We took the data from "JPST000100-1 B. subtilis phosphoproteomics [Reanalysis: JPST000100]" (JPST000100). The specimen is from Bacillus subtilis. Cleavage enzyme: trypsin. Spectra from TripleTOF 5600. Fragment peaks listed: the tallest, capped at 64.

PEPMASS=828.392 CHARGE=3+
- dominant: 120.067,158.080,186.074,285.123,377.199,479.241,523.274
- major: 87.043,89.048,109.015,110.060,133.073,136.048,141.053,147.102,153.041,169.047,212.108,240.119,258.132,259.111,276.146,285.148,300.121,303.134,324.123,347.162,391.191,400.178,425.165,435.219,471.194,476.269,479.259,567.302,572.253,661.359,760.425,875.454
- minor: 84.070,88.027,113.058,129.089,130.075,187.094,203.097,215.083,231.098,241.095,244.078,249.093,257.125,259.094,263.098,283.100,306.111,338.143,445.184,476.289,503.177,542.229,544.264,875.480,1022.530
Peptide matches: {"NANFTGEHFADQEFDVNAVTEK": "very likely"}
PTMs: none; Calculated mass: 2482.1037 Da; Organism: Bacillus subtilis; Neutral mass: 2482.154 Da; Stretches of unproven order: N1-E13, N17-A18, T20-K22
Ion assignments:
y(3): 377.199
y(4): 476.269
y(6): 661.359
y(7): 760.425
y(8): 875.454
y(9): 1022.530
b(3)-NH3: 283.100